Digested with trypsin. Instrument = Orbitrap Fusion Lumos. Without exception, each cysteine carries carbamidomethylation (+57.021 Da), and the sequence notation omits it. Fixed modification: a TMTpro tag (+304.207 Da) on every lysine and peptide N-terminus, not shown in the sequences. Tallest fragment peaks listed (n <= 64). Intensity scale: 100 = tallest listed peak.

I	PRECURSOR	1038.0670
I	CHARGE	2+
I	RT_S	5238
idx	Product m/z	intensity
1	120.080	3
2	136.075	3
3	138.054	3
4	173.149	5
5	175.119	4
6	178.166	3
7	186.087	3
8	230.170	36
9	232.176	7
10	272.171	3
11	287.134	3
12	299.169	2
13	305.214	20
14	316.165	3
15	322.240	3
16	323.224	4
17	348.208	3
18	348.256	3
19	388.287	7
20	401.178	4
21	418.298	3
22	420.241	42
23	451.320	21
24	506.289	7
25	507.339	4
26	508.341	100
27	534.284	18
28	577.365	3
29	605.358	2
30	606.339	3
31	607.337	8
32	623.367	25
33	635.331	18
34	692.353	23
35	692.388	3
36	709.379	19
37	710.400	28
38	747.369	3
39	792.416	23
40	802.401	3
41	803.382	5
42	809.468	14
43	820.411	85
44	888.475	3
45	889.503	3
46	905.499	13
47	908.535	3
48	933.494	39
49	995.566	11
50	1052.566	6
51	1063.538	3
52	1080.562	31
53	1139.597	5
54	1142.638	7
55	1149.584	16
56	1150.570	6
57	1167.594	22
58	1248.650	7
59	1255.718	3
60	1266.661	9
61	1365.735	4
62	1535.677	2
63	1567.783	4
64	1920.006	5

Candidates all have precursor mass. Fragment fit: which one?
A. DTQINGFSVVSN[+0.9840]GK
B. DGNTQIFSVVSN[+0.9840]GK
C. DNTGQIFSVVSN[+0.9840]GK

C: DNTGQIFSVVSN[+0.9840]GK. Matched b and y fragment ions: 15 for A, 19 for B and 21 for C.

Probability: 0.99
Fragment ions:
- immonium F, 120.080
- int(GQ), 186.087
- int(TGQ), 287.134
- int(GQI), 299.169
- whole tag, 305.214
- int(NTGQ), 401.178
- b1, 420.241
- y1, 451.320
- a2, 506.289
- y2, 508.341
- b2, 534.284
- y3-H2O, 605.358
- y3-NH3, 606.339
- a3, 607.337
- y3, 623.367
- b3, 635.331
- b4, 692.353
- y10^2, 692.388
- y4, 710.400
- a5, 792.416
- b5-H2O, 802.401
- b5-NH3, 803.382
- y5, 809.468
- b5, 820.411
- a6, 905.499
- y6, 908.535
- b6, 933.494
- y7, 995.566
- a7, 1052.566
- b7-NH3, 1063.538
- b7, 1080.562
- a8, 1139.597
- y8, 1142.638
- b8-H2O, 1149.584
- b8-NH3, 1150.570
- b8, 1167.594
- b9-H2O, 1248.650
- y9, 1255.718
- b9, 1266.661
- b10, 1365.735
- b12, 1567.783